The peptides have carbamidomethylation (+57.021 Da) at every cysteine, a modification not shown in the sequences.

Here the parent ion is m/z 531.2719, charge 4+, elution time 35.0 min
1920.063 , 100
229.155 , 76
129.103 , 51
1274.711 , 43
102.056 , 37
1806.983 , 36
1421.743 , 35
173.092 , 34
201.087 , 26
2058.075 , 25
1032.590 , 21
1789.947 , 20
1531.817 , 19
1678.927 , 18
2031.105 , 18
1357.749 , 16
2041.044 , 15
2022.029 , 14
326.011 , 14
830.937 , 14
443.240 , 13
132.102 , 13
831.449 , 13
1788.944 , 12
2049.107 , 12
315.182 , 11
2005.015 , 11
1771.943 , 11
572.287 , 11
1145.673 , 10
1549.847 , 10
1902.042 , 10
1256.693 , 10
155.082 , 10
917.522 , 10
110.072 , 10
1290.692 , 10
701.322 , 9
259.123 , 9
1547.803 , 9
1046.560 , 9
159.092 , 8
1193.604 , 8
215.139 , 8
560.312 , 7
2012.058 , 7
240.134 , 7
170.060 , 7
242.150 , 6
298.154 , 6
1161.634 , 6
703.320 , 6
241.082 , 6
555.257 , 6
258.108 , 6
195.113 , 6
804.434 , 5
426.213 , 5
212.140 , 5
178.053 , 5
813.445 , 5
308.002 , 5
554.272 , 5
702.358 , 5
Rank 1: KWQEEM[+15.9949]ELYRQKVEPL
Match probability: 0.99
Runners-up: none found
Chemical formula: C95H148N24O29S
Error: +0.9 ppm
Cleavages seen: 9 of 15
Taxon: Homo sapiens
Order not shown by the fragments: K1-W2, Y9-E14
Interpreted peaks:
* 102.056 = imm E
* 132.102 = y1
* 159.092 = imm W
* 229.155 = y2
* 298.154 = b2-NH3
* 315.182 = b2
* 426.213 = b3-NH3
* 443.240 = b3
* 554.272 = b4-H2O
* 555.257 = b4-NH3
* 572.287 = b4
* 701.322 = b5
* 1032.590 = y8
* 1145.673 = y9
* 1256.693 = y10-H2O
* 1274.711 = y10
* 1357.749 = y11-CH4SO
* 1421.743 = y11

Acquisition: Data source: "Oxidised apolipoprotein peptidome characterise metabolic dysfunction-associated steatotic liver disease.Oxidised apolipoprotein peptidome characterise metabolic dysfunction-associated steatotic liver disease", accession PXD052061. The sample analysed here came from Homo sapiens. Recorded for this sample: material: serum. The peptides were not produced by a protease digestion step. MS instrument: Q Exactive.